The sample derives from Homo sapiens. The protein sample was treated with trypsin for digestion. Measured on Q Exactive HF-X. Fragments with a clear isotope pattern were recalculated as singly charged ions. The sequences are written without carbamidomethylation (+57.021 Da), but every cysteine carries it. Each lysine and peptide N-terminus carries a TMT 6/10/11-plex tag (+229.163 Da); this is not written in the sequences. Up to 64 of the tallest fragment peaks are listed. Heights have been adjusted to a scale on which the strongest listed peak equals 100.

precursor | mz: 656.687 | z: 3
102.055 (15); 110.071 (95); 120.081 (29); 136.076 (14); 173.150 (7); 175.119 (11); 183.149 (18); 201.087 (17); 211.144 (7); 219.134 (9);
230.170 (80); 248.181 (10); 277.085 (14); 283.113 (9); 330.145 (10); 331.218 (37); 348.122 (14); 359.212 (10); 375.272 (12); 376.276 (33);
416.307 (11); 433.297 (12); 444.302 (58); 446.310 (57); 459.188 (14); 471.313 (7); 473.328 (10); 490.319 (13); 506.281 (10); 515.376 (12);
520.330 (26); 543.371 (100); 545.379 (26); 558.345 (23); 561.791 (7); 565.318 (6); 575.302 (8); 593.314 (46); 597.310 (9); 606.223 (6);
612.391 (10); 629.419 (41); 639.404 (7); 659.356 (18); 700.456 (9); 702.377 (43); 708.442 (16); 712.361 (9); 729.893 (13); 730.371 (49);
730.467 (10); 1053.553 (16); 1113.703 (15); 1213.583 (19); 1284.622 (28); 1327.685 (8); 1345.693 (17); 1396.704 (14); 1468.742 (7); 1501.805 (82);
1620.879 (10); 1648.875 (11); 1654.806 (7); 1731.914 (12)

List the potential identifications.
EFSHLGKEDFTSL
Estimated confidence: 99%

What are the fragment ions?
- Imm-E, 102.055
- Imm-H, 110.071
- Imm-F, 120.081
- y(2), 219.134
- intact tag, 230.170
- a(1), 331.218
- b(1), 359.212
- b(2), 506.281
- a(3), 565.318
- b(3)-18, 575.302
- b(3), 593.314
- internal-GKED, 659.356
- a(4), 702.377
- b(4)-18, 712.361
- b(4), 730.371
- b(9), 1501.805
- a(10), 1620.879
- b(10), 1648.875
- b(11)-18, 1731.914

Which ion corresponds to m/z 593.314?
At m/z 593.314: b(3), corresponding to the first 3 residues (EFS), charge 1+.